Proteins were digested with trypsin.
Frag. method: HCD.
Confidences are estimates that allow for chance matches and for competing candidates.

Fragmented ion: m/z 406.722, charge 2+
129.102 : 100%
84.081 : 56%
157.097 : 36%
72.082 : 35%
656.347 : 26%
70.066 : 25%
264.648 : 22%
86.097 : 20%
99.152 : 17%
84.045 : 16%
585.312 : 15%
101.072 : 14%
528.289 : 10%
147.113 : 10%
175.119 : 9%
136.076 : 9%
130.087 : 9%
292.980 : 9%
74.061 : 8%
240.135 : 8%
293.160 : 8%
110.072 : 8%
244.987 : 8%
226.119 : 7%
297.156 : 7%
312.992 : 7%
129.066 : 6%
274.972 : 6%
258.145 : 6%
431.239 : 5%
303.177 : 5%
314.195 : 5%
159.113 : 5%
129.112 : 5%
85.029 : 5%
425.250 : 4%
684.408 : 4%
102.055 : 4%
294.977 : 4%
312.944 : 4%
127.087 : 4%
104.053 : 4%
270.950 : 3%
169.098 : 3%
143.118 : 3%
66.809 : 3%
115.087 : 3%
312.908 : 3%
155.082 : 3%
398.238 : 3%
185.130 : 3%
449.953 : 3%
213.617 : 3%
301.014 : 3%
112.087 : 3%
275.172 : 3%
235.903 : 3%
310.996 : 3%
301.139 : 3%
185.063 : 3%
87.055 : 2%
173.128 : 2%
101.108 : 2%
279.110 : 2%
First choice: GVAGPQGAR, probability 0.99
Formula: C33H57N13O11; Bonds covered: 6 of 8; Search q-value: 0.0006; Residues the ladder does not order: G1-V2, G7-A8
Labelled peaks:
  175.119 y1
  303.177 y3
  431.239 y4
  528.289 y5
  264.648 y5^2
  585.312 y6
  293.160 y6^2
  656.347 y7
  157.097 b2
  129.102 a2
  127.087 internal-GP-CO
  129.066 internal-AG
  155.082 internal-GP
  226.119 internal-PQ
  70.066 imm. P
  72.082 imm. V
  84.045 imm. Q-NH3
  101.072 imm. Q
  112.087 imm. R-NH3
  129.112 imm. R